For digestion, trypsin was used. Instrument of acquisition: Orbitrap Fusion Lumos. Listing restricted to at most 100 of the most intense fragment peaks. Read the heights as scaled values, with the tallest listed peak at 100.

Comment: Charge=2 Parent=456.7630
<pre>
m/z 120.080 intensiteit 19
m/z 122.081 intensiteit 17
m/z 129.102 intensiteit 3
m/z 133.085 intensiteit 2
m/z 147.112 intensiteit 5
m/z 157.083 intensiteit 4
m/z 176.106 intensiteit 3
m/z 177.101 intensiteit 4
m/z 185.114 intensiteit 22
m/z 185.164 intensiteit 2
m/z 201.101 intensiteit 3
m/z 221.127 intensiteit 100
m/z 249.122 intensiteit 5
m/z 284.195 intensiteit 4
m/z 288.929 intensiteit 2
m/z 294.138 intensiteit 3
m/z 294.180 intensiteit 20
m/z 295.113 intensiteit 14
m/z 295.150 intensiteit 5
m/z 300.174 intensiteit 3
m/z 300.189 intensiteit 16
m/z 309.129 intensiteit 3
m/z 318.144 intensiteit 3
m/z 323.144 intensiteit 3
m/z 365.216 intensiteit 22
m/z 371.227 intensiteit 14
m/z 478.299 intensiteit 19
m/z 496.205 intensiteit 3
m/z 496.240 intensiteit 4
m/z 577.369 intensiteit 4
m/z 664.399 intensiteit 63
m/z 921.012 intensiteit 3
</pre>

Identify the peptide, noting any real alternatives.
TFSVIAFK
Reliability: 0.99
Lower-ranked matches: none

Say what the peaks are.
Imm-F 120.080
y1-H2O 129.102
y1 147.112
a2 221.127
b2 249.122
internal VIA 284.195
y2 294.180
internal SVI 300.189
b3-H2O 318.144
y3 365.216
internal SVIA 371.227
y4 478.299
y5 577.369
y6 664.399